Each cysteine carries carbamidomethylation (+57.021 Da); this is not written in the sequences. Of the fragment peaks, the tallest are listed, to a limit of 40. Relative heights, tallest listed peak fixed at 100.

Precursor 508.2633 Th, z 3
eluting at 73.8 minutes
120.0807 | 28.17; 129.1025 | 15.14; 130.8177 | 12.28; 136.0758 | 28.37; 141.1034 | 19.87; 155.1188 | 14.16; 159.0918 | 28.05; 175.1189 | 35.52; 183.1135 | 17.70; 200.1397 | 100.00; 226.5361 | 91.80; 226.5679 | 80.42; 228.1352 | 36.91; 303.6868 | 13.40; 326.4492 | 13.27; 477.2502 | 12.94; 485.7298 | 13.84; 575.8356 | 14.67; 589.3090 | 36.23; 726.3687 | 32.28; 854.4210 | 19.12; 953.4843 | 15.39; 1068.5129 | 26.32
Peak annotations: 200.1397 = a2 | 228.1352 = b2 | 589.3090 = y4 | 175.1189 = y1 | 726.3687 = y5 | 159.0918 = W immonium | 1068.5129 = y8 | 854.4210 = y6 | 953.4843 = y7 | 477.2502 = y7^2
Suggested sequence: NINLDVQHWLDR (prob. 0.99)
Chemical formula: C67H103N21O20
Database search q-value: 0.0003

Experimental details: The sample was prepared from Fomitopsis pinicola. Digestion was done with trypsin. Measurements were performed with Orbitrap Exploris 480 as the instrument.